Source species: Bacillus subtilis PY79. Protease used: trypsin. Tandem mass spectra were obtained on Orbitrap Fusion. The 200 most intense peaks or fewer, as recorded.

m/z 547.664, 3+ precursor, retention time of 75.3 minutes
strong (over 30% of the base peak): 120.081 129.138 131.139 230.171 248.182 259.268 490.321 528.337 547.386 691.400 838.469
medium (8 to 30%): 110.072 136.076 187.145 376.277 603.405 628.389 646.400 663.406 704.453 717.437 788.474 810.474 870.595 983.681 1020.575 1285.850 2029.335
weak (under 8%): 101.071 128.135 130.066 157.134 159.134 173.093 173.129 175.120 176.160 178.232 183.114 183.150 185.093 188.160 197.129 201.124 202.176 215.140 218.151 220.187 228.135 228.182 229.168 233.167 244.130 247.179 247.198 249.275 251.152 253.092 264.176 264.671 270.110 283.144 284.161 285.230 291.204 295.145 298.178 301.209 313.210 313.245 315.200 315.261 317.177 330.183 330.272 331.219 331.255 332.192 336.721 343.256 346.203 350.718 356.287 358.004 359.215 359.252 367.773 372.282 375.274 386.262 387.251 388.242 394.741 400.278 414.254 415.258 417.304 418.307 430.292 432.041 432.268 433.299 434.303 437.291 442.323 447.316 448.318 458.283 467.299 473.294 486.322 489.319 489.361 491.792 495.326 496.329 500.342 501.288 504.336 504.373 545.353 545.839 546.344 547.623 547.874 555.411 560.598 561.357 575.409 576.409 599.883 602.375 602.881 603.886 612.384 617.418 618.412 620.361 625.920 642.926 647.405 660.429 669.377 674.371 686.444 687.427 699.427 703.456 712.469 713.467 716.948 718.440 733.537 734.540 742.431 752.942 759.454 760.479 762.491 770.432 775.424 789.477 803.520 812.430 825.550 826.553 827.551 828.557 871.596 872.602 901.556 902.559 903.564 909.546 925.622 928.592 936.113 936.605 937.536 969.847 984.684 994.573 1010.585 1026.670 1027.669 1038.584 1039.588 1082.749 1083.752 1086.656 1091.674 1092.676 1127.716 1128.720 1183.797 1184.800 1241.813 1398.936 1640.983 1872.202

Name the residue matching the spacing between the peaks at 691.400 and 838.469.
For a gap of 147.069, the match is phenylalanine (F), with residue mass 147.068.

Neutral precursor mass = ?
Neutral mass: 1639.970 Da; formula: (m/z − 1.00728) × 3.

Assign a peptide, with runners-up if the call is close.
[TMT6plex]-IGQYFVTINK[TMT6plex] (99%)

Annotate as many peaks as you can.
Q immonium	101.071
F immonium	120.081
tag reporter	128.135
tag reporter	129.138
tag reporter	131.139
Y immonium	136.076
internal-VT-28	173.129
internal-VT-18	183.114
internal-TI-28	187.145
internal-TI-18	197.129
internal-VT	201.124
internal-TI	215.140
internal-IN	228.135
whole tag	230.171
a1	315.261
b1	343.256
y1-17	359.252
a2	372.282
y1	376.277
b2	400.278
y2-17	473.294
y2	490.321
a3	500.342
b3	528.337
y3	603.405
a4	663.406
b4-17	674.371
y4-18	686.444
y4-17	687.427
b4	691.400
y4	704.453
y5	803.520
a5	810.474
b5	838.469
a6	909.546
b6	937.536
a7	1010.585
b7-18	1020.575
b7	1038.584
b7 isotope	1039.588
prec	1640.983